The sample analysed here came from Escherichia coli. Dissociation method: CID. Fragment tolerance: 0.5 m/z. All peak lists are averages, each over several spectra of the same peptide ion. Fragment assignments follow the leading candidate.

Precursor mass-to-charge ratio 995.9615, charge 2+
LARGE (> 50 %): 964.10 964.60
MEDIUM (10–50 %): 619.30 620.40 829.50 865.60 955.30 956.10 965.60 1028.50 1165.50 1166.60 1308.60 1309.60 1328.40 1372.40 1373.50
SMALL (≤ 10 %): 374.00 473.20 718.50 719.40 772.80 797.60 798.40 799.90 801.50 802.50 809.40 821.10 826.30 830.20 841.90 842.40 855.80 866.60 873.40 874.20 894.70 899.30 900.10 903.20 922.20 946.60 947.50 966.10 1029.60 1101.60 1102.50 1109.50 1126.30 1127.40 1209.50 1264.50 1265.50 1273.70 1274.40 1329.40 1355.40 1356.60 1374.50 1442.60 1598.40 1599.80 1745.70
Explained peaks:
y5: 619.30
b10: 1372.40
y9: 1165.50
b10 iso1: 1373.50
y8: 1028.50
y5 iso1: 620.40
y9 iso1: 1166.60
y7: 865.60
y13^2: 829.50
y10: 1328.40
b8: 1126.30
y7 iso1: 866.60
y8 iso1: 1029.60
y10 iso1: 1329.40
b10-NH3: 1355.40
y6: 718.50
b8 iso1: 1127.40
b8-NH3: 1109.50
y11: 1442.60
b10-NH3 iso1: 1356.60
b13: 1745.70
b6: 826.30
b6-NH3: 809.40
ID: WFNTNYHYM[Oxidation]VPEFVK (confident)
PTMs: oxidation on M9 | Share of listed intensity explained: 36% | Protein: 5-methyltetrahydropteroyltriglutamate--homocysteine methyltransferase (metE, P25665) | Residues the ladder does not order: W1-F2, N3-T4, P11-F13, V14-K15